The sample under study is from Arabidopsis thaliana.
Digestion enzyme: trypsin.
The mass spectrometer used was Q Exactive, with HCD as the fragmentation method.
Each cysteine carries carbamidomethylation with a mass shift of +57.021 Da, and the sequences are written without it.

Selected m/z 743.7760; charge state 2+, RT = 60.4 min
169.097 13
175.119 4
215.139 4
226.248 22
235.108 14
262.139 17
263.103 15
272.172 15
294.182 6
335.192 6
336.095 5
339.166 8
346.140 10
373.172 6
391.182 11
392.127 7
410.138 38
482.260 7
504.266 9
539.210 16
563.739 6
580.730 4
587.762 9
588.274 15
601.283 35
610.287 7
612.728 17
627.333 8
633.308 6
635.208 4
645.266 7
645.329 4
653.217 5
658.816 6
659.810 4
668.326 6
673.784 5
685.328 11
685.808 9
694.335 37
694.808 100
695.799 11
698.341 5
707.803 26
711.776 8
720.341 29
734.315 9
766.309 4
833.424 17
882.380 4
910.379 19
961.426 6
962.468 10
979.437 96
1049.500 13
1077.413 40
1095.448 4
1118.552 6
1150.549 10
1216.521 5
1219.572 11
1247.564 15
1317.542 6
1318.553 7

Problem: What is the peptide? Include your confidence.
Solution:
#1 DFM[Oxidation]PS[Phospho]DTDFSTK	95%
#2 DFM[Oxidation]PSDT[Phospho]DFSTK	5%
The fragments leave the site open.

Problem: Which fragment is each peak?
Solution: a2 = 235.108; b2 = 263.103; y3 = 335.192; b3-CH4SO = 346.140; b3-H2O = 392.127; b3 = 410.138; y4 = 482.260; y9^2 = 539.210; y10-H3PO4^2 = 563.739; y10-CH4SO^2 = 580.730; y10^2 = 612.728; y6 = 698.341; p-CH4SO^2 = 711.776; y8-H3PO4 = 882.380; y9-H3PO4 = 979.437; y9 = 1077.413